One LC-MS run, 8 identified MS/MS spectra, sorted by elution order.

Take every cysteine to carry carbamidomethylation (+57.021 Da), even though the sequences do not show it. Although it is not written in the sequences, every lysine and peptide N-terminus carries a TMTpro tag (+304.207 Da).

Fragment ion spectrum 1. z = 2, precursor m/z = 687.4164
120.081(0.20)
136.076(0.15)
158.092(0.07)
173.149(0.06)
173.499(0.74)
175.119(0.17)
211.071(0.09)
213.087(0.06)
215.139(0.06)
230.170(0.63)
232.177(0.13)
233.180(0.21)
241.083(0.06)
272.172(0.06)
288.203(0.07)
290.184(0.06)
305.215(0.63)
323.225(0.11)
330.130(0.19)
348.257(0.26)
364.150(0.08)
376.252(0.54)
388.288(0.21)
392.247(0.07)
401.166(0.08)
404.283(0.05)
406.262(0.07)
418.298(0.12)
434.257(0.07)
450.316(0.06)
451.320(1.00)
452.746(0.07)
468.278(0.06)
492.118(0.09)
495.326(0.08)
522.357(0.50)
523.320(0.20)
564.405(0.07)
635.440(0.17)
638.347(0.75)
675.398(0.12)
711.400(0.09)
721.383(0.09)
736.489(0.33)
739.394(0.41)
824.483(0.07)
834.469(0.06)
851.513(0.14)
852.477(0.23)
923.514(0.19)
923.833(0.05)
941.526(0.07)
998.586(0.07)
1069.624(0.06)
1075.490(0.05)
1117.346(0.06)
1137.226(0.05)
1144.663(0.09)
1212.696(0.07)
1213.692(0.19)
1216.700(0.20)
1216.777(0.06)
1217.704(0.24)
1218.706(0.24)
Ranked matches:
#1 AFDTLAK	99%
Elemental formula: C51[13C]14H106N10[15N]4O17; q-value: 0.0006
Assignments: y1 +K = 451.320 | y2 +A = 522.357 | y3 +L = 635.440 | y4 +T = 736.489 | y5 +D = 851.513 | y6 +F = 998.586 | b1 +A = 376.252 | b2 +F = 523.320 | b3 +D = 638.347 | b4 +T = 739.394 | b5 +L = 852.477 | b6 +A = 923.514 | b4-H2O = 721.383 | b5-H2O = 834.469 | a1 = 348.257 | a2 = 495.326 | a4 = 711.400 | a5 = 824.483 | int(TL) = 215.139 | int(FDT) = 364.150 | imm. F = 120.081 | cleaved tag = 305.215

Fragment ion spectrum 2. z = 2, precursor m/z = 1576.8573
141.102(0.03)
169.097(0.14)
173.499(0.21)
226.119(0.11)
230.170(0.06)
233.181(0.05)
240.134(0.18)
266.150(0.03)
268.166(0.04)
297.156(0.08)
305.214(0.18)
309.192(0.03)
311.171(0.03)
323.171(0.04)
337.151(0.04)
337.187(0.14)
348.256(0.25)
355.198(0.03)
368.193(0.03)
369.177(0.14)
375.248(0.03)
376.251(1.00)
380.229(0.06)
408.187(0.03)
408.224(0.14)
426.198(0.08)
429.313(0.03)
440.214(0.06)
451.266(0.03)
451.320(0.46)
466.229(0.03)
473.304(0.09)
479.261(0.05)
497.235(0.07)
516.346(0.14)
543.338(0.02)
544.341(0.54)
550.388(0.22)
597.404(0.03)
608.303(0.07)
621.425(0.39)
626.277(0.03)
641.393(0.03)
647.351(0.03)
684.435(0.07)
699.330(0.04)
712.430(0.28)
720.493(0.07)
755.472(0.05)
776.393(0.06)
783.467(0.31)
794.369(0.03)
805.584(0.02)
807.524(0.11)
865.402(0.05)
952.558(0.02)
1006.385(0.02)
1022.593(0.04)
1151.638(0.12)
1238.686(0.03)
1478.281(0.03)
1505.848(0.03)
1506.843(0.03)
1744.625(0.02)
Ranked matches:
#1 APAPAAPAAEPQAEAPVASSEQSVAVK	99%
Elemental formula: C126[13C]14H228N32[15N]4O45; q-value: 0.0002; Species: Rattus norvegicus
Assignments: y1 +K = 451.320 | y2 +V = 550.388 | y3 +A = 621.425 | y4 +V = 720.493 | y5 +S = 807.524 | y9 = 1238.686 | y12 +PVA = 1505.848 | b1 +A = 376.251 | b2 +P = 473.304 | b3 +A = 544.341 | b4 +P = 641.393 | b5 +A = 712.430 | b6 +A = 783.467 | b9 +PAA = 1022.593 | b10 +E = 1151.638 | a1 = 348.256 | a3 = 516.346 | a5 = 684.435 | a6 = 755.472 | int(PA-CO) = 141.102 | int(PA) = 169.097 | int(PQ) = 226.119 | int(APA) = 240.134 | int(PAP) = 266.150 | int(APV) = 268.166 | int(PQA) = 297.156 | int(APAA) = 311.171 | int(PAPA) = 337.187 | int(PVAS) = 355.198 | int(PAAE) = 369.177 | int(PAPAA) = 408.224 | int(AEPQ) = 426.198 | int(PAAEP) = 466.229 | int(PAAPAA) = 479.261 | int(PQAEA) = 497.235 | cleaved tag = 305.214 | y12+i = 1506.843

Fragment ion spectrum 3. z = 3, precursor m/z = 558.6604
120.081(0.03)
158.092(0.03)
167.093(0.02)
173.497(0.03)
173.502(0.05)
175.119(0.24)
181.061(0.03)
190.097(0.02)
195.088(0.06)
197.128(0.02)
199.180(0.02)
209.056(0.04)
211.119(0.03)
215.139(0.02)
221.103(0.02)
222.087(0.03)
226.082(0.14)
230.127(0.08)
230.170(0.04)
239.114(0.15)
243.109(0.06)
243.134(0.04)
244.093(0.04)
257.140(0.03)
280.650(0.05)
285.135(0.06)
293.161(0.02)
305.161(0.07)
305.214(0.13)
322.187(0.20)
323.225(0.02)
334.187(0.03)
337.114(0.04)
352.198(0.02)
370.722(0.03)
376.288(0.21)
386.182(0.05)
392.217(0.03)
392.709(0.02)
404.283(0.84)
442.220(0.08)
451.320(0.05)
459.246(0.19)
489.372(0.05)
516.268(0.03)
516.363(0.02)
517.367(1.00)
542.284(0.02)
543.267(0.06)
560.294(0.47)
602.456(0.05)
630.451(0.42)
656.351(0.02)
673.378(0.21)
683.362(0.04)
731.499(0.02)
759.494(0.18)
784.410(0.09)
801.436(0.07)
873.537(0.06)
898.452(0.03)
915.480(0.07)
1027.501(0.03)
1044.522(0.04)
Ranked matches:
#1 VLLENQITHFR	99%
Elemental formula: C70[13C]7H125N19[15N]2O20; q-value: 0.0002; Species: Rattus norvegicus
Assignments: y1 +R = 175.119 | y2 +F = 322.187 | y3 +H = 459.246 | y3^2 = 230.127 | y4 +T = 560.294 | y4^2 = 280.650 | y5 +I = 673.378 | y6 +Q = 801.436 | y7 +N = 915.480 | y8 +E = 1044.522 | b1 +V = 404.283 | b2 +L = 517.367 | b3 +L = 630.451 | b4 +E = 759.494 | b5 +N = 873.537 | y1-NH3 = 158.092 | y2-NH3 = 305.161 | y3-NH3 = 442.220 | y4-H2O = 542.284 | y4-NH3 = 543.267 | y5-NH3 = 656.351 | y6-NH3 = 784.410 | y6-H2O^2 = 392.217 | y6-NH3^2 = 392.709 | y7-NH3 = 898.452 | y8-NH3 = 1027.501 | a1 = 376.288 | a2 = 489.372 | a3 = 602.456 | a4 = 731.499 | int(IT-H2O) = 197.128 | int(TH-CO) = 211.119 | int(IT) = 215.139 | int(TH-H2O) = 221.103 | int(EN-H2O) = 226.082 | int(TH) = 239.114 | int(NQ) = 243.109 | int(LE) = 243.134 | int(EN) = 244.093 | int(HF-CO) = 257.140 | int(HF) = 285.135 | int(ITH-H2O) = 334.187 | int(ITH) = 352.198 | int(THF) = 386.182 | imm. F = 120.081 | cleaved tag = 305.214

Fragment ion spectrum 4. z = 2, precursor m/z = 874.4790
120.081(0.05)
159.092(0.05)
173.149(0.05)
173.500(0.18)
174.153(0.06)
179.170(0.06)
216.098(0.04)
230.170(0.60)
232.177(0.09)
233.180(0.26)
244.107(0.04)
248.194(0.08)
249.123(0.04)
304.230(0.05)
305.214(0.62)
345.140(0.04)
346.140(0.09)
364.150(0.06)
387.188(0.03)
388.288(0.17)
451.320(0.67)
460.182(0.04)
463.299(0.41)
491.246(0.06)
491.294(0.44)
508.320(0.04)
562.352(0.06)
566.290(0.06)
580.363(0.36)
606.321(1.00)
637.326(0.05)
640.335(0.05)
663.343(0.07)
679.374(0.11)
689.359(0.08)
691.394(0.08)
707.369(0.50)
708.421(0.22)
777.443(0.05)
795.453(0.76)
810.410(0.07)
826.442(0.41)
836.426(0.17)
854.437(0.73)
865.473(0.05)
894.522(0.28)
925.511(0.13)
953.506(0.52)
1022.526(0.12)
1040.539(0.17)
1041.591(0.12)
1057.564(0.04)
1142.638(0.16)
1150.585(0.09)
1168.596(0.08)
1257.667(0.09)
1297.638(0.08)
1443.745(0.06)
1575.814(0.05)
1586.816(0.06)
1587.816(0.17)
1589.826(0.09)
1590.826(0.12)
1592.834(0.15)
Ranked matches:
#1 WDTFVSQEK	99%
Elemental formula: C68[13C]14H124N14[15N]4O23; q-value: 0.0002; Species: Rattus norvegicus
Assignments: y1 +K = 451.320 | y2 +E = 580.363 | y3 +Q = 708.421 | y4 +S = 795.453 | y5 +V = 894.522 | y6 +F = 1041.591 | y7 +T = 1142.638 | y8 +D = 1257.667 | b1 +W = 491.294 | b2 +D = 606.321 | b3 +T = 707.369 | b4 +F = 854.437 | b5 +V = 953.506 | b6 +S = 1040.539 | b7 +Q = 1168.596 | b8 +E = 1297.638 | y2-H2O = 562.352 | y3-NH3 = 691.394 | y4-H2O = 777.443 | b3-H2O = 689.359 | b4-H2O = 836.426 | b6-H2O = 1022.526 | b7-H2O = 1150.585 | a1 = 463.299 | a3 = 679.374 | a4 = 826.442 | a5 = 925.511 | precursor-H2O^2 = 865.473 | int(SQ) = 216.098 | int(TF) = 249.123 | int(SQE) = 345.140 | int(DTF-H2O) = 346.140 | int(DTF) = 364.150 | imm. F = 120.081 | imm. W = 159.092 | cleaved tag = 305.214

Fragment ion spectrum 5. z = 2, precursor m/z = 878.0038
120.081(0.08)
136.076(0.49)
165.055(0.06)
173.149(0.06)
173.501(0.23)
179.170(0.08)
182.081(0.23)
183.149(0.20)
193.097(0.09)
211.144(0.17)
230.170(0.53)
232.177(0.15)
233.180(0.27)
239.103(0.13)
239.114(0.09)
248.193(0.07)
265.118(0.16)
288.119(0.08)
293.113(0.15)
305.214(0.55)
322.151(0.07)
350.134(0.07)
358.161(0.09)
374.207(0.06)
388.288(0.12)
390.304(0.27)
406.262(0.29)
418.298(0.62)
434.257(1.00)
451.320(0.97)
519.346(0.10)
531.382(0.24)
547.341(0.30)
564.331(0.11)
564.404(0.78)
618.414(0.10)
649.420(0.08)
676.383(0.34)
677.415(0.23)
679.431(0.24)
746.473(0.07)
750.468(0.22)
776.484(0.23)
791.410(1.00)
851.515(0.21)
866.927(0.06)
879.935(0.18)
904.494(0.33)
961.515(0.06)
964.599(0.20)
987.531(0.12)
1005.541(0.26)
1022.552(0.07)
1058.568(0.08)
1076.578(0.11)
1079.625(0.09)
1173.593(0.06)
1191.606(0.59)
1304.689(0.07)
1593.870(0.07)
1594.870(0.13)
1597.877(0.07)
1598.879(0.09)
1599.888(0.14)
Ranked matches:
#1 LEEDIEASLK	99%
Elemental formula: C65[13C]14H133N13[15N]4O26; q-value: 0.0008; Species: Rattus norvegicus
Assignments: y1 +K = 451.320 | y2 +L = 564.404 | y5 +EAS = 851.515 | y6 +I = 964.599 | y7 +D = 1079.625 | b1 +L = 418.298 | b2 +E = 547.341 | b3 +E = 676.383 | b4 +D = 791.410 | b5 +I = 904.494 | b8 +EAS = 1191.606 | b9 +L = 1304.689 | b8-H2O = 1173.593 | a1 = 390.304 | a2 = 519.346 | int(EAS) = 288.119 | int(EDI) = 358.161 | cleaved tag = 305.214

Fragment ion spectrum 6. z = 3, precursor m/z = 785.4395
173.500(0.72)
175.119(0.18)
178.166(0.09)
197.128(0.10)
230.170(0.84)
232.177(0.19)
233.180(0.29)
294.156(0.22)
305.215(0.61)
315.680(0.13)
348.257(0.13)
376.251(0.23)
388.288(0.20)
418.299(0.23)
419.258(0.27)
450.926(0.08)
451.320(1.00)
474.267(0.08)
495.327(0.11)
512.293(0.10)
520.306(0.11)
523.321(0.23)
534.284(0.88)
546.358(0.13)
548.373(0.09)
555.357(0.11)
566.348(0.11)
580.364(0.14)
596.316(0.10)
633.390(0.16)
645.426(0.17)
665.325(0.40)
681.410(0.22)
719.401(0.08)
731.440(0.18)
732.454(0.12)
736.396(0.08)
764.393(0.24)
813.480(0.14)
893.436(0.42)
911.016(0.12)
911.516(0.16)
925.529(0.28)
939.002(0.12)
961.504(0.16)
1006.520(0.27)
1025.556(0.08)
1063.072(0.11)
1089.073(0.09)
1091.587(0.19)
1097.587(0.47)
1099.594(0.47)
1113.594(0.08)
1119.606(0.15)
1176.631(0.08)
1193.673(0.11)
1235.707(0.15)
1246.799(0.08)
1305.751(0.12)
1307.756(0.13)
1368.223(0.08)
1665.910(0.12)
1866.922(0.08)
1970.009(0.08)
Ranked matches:
#1 NDMVELLGPRPFTEK	99%
Elemental formula: C93[13C]14H174N22[15N]4O30S; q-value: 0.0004; Species: Rattus norvegicus
Assignments: y1 +K = 451.320 | y2 +E = 580.364 | y3 +T = 681.410 | y5 +PF = 925.529 | y8 +GPR = 1235.707 | y10^2 +LL = 731.440 | y13^2 +MVE = 911.016 | b1 +N = 419.258 | b2 +D = 534.284 | b3 +M = 665.325 | b4 +V = 764.393 | b5 +E = 893.436 | b6 +L = 1006.520 | b7 +L = 1119.606 | b8 +G = 1176.631 | a4 = 736.396 | cleaved tag = 305.215 | y13^2+i = 911.516

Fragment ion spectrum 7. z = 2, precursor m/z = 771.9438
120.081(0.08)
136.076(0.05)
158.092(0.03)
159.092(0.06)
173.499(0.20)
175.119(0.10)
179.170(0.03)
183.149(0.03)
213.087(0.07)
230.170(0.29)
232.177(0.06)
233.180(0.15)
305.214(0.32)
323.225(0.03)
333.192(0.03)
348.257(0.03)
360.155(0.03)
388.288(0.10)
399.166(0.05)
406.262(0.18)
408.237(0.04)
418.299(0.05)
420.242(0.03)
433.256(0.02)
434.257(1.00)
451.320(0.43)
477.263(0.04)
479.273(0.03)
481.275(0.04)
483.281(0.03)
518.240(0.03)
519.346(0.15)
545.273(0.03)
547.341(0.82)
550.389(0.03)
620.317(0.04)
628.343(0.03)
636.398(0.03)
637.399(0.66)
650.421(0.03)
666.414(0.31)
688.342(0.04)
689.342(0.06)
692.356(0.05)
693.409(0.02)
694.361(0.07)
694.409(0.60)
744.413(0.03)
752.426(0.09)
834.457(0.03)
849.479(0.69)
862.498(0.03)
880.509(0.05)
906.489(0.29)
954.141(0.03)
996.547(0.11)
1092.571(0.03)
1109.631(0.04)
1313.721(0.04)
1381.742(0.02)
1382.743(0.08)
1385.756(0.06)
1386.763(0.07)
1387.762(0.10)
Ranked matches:
#1 ELFPDWK	99%
Elemental formula: C62[13C]14H113N11[15N]4O18; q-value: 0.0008; Species: Rattus norvegicus
Assignments: y1 +K = 451.320 | y2 +W = 637.399 | y3 +D = 752.426 | y4 +P = 849.479 | y5 +F = 996.547 | y6 +L = 1109.631 | b1 +E = 434.257 | b2 +L = 547.341 | b3 +F = 694.409 | b5 +PD = 906.489 | b6 +W = 1092.571 | a1 = 406.262 | a2 = 519.346 | a3 = 666.414 | int(PD) = 213.087 | int(FPD) = 360.155 | int(PDW) = 399.166 | imm. F = 120.081 | imm. W = 159.092 | cleaved tag = 305.214

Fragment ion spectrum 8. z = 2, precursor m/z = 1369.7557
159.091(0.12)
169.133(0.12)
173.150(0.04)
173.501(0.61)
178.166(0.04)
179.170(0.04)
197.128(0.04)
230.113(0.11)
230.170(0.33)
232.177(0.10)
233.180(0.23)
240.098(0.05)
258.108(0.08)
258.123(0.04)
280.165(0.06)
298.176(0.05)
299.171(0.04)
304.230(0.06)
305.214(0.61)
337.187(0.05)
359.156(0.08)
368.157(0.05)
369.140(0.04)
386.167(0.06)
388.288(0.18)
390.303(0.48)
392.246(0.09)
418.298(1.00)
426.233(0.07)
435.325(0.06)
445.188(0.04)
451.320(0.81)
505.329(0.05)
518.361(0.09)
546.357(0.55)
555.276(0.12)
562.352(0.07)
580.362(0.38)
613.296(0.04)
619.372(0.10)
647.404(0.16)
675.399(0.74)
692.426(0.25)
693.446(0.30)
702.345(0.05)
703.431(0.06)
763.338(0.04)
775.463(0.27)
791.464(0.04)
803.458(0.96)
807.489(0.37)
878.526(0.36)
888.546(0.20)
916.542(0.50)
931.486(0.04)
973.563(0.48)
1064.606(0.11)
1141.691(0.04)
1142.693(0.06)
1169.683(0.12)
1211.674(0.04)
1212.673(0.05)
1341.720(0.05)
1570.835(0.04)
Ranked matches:
#1 LQEQLGPVTQEFWANLEK	99%
Elemental formula: C113[13C]14H198N26[15N]4O36; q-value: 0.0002; Species: Rattus norvegicus
Assignments: y1 +K = 451.320 | y2 +E = 580.362 | y3 +L = 693.446 | y4 +N = 807.489 | y5 +A = 878.526 | y6 +W = 1064.606 | y7 +F = 1211.674 | b1 +L = 418.298 | b2 +Q = 546.357 | b3 +E = 675.399 | b4 +Q = 803.458 | b5 +L = 916.542 | b6 +G = 973.563 | b8 +PV = 1169.683 | y2-H2O = 562.352 | a1 = 390.303 | a2 = 518.361 | a3 = 647.404 | a4 = 775.463 | a5 = 888.546 | a8 = 1141.691 | int(PV-CO) = 169.133 | int(PV) = 197.128 | int(TQ) = 230.113 | int(QE-H2O) = 240.098 | int(QE) = 258.108 | int(WA) = 258.123 | int(PVT-H2O) = 280.165 | int(PVT) = 298.176 | int(QLG) = 299.171 | int(TQE) = 359.156 | int(QEQ-H2O) = 368.157 | int(QEQ) = 386.167 | int(PVTQ) = 426.233 | int(PVTQE) = 555.276 | int(PVTQEF) = 702.345 | imm. W = 159.091 | cleaved tag = 305.214 | y7+i = 1212.673

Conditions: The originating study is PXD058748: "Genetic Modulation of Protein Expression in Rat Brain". Species: Rattus norvegicus. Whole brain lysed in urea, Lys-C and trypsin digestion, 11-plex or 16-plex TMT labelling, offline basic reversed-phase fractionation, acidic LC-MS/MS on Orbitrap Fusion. Sample details: material: whole brain. Proteolytic enzyme: trypsin. Fragmentation by HCD; spectra measured on Orbitrap Fusion.